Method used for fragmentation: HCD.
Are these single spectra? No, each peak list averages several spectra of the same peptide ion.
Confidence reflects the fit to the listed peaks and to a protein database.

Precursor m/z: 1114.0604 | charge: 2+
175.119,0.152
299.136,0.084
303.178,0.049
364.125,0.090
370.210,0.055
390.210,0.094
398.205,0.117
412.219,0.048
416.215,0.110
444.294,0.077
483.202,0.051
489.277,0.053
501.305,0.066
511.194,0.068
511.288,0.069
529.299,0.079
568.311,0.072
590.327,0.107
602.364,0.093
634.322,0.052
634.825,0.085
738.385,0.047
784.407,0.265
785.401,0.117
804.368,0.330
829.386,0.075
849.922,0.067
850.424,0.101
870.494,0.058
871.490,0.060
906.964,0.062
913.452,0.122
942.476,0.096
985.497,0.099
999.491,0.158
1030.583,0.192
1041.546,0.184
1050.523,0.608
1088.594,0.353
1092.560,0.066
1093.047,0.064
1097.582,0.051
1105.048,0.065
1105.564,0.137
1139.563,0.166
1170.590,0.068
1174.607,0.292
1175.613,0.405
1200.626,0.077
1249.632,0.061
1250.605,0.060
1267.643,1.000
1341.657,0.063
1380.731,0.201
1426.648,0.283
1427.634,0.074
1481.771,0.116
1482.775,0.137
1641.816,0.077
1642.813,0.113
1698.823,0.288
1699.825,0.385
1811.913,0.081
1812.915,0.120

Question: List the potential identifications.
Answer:
1. TGVSALGC(+57.02)TLPEKEGHTVSGAR, probability 0.99

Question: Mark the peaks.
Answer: 175.12 is y1; 303.18 is y3; 390.21 is y4; 398.21 is b5-H2O; 416.22 is b5; 489.28 is y5; 501.31 is a6; 511.29 is b6-H2O; 529.30 is b6; 568.31 is b7-H2O; 590.33 is y6; 634.32 is y12^2; 784.41 is y8; 785.40 is y8 M+1; 829.39 is b9-H2O; 849.92 is y16^2; 850.42 is y16^2 M+1; 913.45 is y9; 942.48 is b10-H2O; 985.50 is y19^2; 1041.55 is y10; 1105.05 is parent-H2O^2; 1105.56 is parent-H2O^2 M+1; 1170.59 is y11; 1249.63 is y12-H2O; 1250.61 is y12-NH3; 1267.64 is y12; 1380.73 is y13; 1481.77 is y14; 1482.78 is y14 M+1; 1641.82 is y15; 1642.81 is y15 M+1; 1698.82 is y16; 1699.83 is y16 M+1; 1811.91 is y17; 1812.92 is y17 M+1